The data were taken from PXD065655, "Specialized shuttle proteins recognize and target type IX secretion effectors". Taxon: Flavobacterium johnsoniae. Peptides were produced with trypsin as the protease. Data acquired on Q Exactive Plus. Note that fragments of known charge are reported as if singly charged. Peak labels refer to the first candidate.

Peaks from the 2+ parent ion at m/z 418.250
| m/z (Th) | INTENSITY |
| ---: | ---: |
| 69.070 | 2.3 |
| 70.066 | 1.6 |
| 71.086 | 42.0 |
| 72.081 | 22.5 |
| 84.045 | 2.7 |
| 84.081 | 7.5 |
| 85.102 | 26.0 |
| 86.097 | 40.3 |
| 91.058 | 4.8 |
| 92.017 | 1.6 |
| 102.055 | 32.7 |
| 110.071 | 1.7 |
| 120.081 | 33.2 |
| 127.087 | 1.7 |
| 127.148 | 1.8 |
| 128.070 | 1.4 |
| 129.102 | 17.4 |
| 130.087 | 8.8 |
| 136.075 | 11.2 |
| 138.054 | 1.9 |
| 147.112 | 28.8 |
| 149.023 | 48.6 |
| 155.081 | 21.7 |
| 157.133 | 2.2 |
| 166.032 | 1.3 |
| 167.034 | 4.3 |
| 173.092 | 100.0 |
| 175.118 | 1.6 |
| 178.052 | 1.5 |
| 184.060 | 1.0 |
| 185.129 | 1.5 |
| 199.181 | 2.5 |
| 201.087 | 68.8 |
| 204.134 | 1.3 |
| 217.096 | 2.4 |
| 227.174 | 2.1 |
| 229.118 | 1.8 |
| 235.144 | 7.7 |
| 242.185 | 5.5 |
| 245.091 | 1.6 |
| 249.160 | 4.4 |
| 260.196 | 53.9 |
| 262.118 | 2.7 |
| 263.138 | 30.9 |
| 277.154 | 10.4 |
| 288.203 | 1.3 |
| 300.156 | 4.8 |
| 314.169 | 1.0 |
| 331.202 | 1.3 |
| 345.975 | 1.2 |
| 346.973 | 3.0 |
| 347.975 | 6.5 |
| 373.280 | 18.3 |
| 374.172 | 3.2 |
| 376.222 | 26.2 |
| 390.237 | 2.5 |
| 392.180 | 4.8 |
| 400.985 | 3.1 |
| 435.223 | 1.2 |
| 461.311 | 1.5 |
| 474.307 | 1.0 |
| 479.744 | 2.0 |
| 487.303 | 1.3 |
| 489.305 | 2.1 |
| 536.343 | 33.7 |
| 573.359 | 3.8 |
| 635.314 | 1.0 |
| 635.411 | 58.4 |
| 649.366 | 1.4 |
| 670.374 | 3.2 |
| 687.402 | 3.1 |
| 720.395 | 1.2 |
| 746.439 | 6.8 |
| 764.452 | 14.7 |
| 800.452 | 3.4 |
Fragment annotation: 147.112 y1 +K, 260.196 y2 +L, 373.280 y3 +I, 536.343 y4 +Y, 635.411 y5 +V, 764.452 y6 +E, 201.087 b2 +AE, 300.156 b3 +V, 129.102 y1-H2O, 130.087 y1-NH3, 242.185 y2-H2O, 746.439 y6-H2O, 173.092 a2, 199.181 internal IL-CO, 227.174 internal IL, 229.118 internal EV, 235.144 internal VY-CO, 249.160 internal YI-CO, 263.138 internal VY, 277.154 internal YI, 374.172 internal EVY-H2O, 376.222 internal VYI, 390.237 internal YIL, 392.180 internal EVY, 489.305 internal VYIL, 72.081 V immonium, 84.045 E-H2O immonium, 84.081 K-NH3 immonium, 86.097 L/I immonium, 102.055 E immonium, 136.075 Y immonium
Top hit: AEVYILK, 99%
Theoretical neutral mass: 834.4851 Da; Share of listed intensity explained: 71%; Bonds covered: 6 of 6; From protein: Elongation factor Tu (tuf, A5FIJ9); Organism: Flavobacterium johnsoniae; Order not fixed by the main ion series: none